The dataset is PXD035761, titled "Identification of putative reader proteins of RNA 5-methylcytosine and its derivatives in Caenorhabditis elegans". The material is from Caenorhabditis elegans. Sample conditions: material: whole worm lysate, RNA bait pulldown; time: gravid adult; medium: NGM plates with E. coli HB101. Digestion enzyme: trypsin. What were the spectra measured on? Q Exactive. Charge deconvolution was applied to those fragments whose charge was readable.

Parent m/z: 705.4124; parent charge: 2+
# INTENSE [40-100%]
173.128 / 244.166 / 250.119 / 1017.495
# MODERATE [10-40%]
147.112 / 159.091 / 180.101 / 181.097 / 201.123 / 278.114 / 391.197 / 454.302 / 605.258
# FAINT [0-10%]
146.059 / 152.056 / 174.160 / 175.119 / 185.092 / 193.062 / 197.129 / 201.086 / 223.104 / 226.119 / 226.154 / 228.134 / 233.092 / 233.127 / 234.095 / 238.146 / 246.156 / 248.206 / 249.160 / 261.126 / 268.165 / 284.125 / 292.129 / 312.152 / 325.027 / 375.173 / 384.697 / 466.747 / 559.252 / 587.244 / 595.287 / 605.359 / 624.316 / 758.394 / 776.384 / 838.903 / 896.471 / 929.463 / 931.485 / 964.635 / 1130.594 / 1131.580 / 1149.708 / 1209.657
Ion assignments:
147.11	y1 +K
244.17	y2 +P
454.30	y4 +PL
964.64	y9
1149.71	y11 +NA
261.13	b2 +IM[Oxidation]
375.17	b3 +N
226.15	y2-H2O
197.13	b2-CH4SO
Ranked matches:
  IM[Oxidation]NALQGLVPLPK [98%]
Intensity explained: 17%
Protein's organism: Caenorhabditis elegans
Observed mass: 1408.810 Da
Order taken from the database: I1-M2, L5-V9, P10-L11